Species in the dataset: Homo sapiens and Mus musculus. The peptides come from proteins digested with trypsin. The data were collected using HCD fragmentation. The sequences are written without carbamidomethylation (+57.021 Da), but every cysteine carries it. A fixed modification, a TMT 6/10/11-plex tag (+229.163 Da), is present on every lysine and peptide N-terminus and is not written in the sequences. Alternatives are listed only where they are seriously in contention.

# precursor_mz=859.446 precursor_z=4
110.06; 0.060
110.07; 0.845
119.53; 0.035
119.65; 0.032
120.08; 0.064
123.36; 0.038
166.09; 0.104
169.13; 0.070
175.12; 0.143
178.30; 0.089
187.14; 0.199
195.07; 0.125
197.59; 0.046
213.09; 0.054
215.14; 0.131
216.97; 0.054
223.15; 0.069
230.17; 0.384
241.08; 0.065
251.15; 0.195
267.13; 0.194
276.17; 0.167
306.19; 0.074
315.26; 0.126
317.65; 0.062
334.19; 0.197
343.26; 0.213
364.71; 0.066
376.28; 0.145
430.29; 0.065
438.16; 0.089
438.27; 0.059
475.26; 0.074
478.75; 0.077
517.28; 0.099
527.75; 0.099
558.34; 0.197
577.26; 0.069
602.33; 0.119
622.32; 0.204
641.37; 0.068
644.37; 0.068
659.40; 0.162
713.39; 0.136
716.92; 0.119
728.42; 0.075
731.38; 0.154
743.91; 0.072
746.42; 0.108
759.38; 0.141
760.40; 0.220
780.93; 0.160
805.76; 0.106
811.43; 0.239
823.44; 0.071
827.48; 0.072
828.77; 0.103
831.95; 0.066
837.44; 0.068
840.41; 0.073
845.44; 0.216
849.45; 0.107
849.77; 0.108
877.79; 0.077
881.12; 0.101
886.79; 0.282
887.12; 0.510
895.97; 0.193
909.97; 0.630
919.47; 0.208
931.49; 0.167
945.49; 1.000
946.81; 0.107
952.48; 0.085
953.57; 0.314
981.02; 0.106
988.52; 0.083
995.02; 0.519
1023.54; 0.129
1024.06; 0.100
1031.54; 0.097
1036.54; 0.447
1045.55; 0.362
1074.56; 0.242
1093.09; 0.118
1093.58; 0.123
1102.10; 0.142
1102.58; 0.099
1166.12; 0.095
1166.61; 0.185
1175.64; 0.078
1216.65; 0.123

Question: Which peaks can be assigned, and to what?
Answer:
- 110.07: H immonium
- 120.08: F immonium
- 166.09: y1
- 187.14: internal-TI-CO
- 215.14: internal-TI
- 223.15: internal-HL-CO
- 230.17: tag ion
- 251.15: internal-HL
- 267.13: y2
- 315.26: a1
- 334.19: internal-PVH
- 343.26: b1
- 430.29: b2
- 517.28: y4
- 558.34: b3
- 602.33: internal-DKE
- 641.37: b4-H2O
- 659.40: b4
- 713.39: y6
- 728.42: b5-H2O
- 746.42: b5
- 780.93: b10^2
- 845.44: b11^2
- 909.97: b12^2
- 945.49: b13^2
- 995.02: b14^2
- 1036.54: b15-H2O^2
- 1045.55: b15^2
- 1074.56: b8
- 1093.09: b16-H2O^2
- 1093.58: b16-NH3^2
- 1102.10: b16^2
- 1166.61: b17^2

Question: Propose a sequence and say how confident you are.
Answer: LSQTSNVDKEEEAVTIEM(+15.99)NEPVHLTF
Match probability: 90%
Lower-ranked matches: none found

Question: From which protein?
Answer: Proliferating cell nuclear antigen (Pcna, P17918, Mus musculus), residues 182 to 207.

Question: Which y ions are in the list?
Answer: y1, y2, y4 and y6.

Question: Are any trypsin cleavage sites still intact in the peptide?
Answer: The count is 1, after K9.